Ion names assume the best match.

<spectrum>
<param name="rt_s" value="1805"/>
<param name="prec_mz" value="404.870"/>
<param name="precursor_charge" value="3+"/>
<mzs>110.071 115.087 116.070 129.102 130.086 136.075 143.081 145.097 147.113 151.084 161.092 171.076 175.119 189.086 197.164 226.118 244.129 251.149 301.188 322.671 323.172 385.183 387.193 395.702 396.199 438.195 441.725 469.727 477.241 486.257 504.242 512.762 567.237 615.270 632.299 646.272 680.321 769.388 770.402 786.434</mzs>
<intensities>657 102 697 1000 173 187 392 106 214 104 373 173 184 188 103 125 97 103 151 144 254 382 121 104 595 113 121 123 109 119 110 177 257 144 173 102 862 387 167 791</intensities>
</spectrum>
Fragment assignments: y1 = 147.113, y4 = 504.242, y5 = 632.299, y6++ = 385.183, y7++ = 441.725, y8++ = 477.241, y9++ = 512.762, b2 = 189.086, y1-H2O = 129.102, y1-NH3 = 130.086, y2-NH3 = 244.129, y5-NH3 = 615.270, b2-H2O = 171.076, a2 = 161.092, H immonium = 110.071
Likeliest peptide: STAALHQENNK, 99%
Formula: C49H81N17O19; Theoretical neutral mass: 1211.5895 Da; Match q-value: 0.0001; Species: Mus musculus; Residues the ladder does not order: S1-T2, E8-N10

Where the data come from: Taxonomy: Mus musculus. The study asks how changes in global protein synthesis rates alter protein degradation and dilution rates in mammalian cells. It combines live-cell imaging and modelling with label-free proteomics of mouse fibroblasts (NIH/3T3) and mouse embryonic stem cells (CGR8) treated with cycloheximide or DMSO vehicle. The digest was prepared with trypsin. The spectra come from Orbitrap Exploris 480, and fragmentation was by HCD.